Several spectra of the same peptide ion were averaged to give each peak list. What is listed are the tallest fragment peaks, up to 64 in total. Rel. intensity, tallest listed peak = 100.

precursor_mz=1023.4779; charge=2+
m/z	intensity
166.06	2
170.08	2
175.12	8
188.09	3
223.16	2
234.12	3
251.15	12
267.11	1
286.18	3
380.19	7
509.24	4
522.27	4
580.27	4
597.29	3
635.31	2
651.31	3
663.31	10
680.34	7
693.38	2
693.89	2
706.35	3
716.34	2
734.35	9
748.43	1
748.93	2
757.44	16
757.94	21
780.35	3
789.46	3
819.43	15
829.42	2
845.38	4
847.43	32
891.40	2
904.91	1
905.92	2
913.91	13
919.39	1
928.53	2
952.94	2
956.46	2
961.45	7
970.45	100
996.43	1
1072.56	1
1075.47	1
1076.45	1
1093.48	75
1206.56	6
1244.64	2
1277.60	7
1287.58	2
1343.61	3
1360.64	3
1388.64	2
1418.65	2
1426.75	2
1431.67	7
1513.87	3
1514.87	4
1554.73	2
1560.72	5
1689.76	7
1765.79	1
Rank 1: LHEEA(me3)M(ox)ALPSEEEFAER (0.99)
Elemental formula: C88H136N22O32S; Monoisotopic mass: 2044.9412 Da; Share of listed intensity explained: 29%; Cleavages seen: 11 of 16; Protein match: Ribonuclease E (rne, P21513)
Peak labels:
mz,ion
175.12,y1 +R
522.27,y4 +FAE
651.31,y5 +E
780.35,y6 +E
996.43,y8 +SE
1093.48,y9 +P
1206.56,y10 +L
1277.60,y11 +A
251.15,b2 +LH
380.19,b3 +E
509.24,b4 +E
1075.47,y9-H2O
1076.45,y9-NH3
1360.64,y12-CH4SO
223.16,a2

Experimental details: Taxon: Escherichia coli. The spectra were recorded with HCD fragmentation.